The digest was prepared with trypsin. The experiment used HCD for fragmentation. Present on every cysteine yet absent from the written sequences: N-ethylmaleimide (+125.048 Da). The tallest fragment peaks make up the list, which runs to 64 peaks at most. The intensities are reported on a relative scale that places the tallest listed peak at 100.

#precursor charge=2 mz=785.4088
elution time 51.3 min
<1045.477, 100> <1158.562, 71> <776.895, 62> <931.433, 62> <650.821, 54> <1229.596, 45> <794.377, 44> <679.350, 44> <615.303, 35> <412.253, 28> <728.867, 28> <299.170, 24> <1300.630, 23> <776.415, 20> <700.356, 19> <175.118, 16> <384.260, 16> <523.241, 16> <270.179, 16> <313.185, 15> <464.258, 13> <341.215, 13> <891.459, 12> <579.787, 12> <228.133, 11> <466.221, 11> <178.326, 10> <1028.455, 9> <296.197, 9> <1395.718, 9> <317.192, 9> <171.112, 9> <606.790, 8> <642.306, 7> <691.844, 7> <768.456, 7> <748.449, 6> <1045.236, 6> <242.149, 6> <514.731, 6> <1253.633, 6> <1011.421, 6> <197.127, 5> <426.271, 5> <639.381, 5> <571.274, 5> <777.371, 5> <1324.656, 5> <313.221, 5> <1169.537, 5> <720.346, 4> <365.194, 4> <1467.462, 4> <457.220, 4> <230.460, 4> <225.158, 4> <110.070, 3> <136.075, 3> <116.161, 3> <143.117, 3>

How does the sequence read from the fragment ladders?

Precursor m/z = 785.4088, charge = 2+, neutral mass = 1568.803 Da.

Starting from water plus a proton (19.018), the y series reads from the C-terminus:
y1 175.118: +156.100 = R
y3 317.192: +142.074 = a mass that would fit A + A
y4 464.258: +147.066 = F
y6 679.350: +215.092 = tentatively N + T, or Q + S, order unknown
y7 794.377: +115.027 = D
y8 931.433: +137.056 = H
y9 1045.477: +114.044 = N
y10 1158.562: +113.085 = L/I
y11 1229.596: +71.034 = A
y12 1300.630: +71.034 = A
What remains between the final y ion and the whole peptide (MH+)? 269.18 = tentatively L/I + R, order unknown

b-ion series, N-terminus onward, starting at 1.007 (a proton):
b2 171.112: +170.105 = tentatively A + V, or G + L/I, order unknown
b3 270.179: +99.067 = V
b4 341.215: +71.036 = A
b5 412.253: +71.038 = A
b7 639.381: +227.128 = tentatively A + R, or L/I + N, or Q + V, order unknown
b9 891.459: +252.078 = tentatively D + H, order unknown
b(n) 1253.633: +362.174 = a gap (residues unknown)
b(n) 1324.656: +71.023 = A
Whole peptide (MH+, less water) minus the last b ion: 227.14 = tentatively A + R, or K + V, or L/I + N, or Q + V, order unknown

b 1324.656 plus y 175.118 differs from the neutral mass plus two protons by 71.04 = A

These singly charged ions give only part of the sequence: <gap 170.105>VAALNHD<gap 215.092>FAAR. L is written for L/I.

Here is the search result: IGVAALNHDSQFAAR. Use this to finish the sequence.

Gap 170.105 -> IG (170.106)
Gap 215.092 -> SQ (215.091)
The peptide's calculated mass is 1568.806 Da.

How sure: 99%
Fragment ions: imm H 110.07, a2+ 143.12, b2+ 171.11, y1+ 175.12, internal LN 228.13, internal VAA 242.15, b3+ 270.18, internal ALN 299.17, a4+ 313.22, y3+ 317.19, b4+ 341.22, internal LNH 365.19, a5+ 384.26, b5+ 412.25, y8-H2O++ 457.22, y4+ 464.26, y8++ 466.22, y9-NH3++ 514.73, y9++ 523.24, y10-NH3++ 571.27, y10++ 579.79, y11-NH3++ 606.79, y11++ 615.30, b7+ 639.38, y12-NH3++ 642.31, y12++ 650.82, y6+ 679.35, y13-NH3++ 691.84, y13++ 700.36, y14-NH3++ 720.35, y14++ 728.87, precursor-NH3++ 776.90, y7+ 794.38, b9+ 891.46, y8+ 931.43, y9-NH3+ 1028.46, y9+ 1045.48, y10+ 1158.56, y11+ 1229.60, b12+ 1253.63, y12+ 1300.63, b13+ 1324.66